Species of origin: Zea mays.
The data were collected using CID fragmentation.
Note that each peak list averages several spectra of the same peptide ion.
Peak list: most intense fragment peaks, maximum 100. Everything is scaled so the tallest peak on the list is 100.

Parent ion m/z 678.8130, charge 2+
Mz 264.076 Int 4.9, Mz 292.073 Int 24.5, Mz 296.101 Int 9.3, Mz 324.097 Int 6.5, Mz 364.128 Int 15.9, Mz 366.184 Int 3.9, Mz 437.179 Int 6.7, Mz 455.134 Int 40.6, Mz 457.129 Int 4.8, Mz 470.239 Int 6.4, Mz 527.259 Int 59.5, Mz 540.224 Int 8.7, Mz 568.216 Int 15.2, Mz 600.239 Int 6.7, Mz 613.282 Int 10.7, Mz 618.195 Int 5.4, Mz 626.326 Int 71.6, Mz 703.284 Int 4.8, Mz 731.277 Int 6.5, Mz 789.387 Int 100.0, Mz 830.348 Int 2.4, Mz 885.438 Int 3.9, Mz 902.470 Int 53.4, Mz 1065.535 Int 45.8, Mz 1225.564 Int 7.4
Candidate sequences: {"MC(+57.02)YLYVGSHAR": "99%"}
Mods: carbamidomethylation on C2
Molecular formula: C59H89N17O16S2
Bond coverage: 7 of 10
Identified fragments:
- y7, 789.387
- y6, 626.326
- y5, 527.259
- y8, 902.470
- y9, 1065.535
- b3, 455.134
- b2, 292.073
- b4, 568.216
- y10++, 613.282
- int. C(+57.02)Y-CO, 296.101
- a4, 540.224
- y10, 1225.564
- int. C(+57.02)YL, 437.179
- int. C(+57.02)YLY, 600.239
- b5, 731.277
- int. C(+57.02)Y, 324.097
- y4, 470.239
- a2, 264.076
- a5, 703.284
- y3-NH3, 366.184
- y8-NH3, 885.438
- b6, 830.348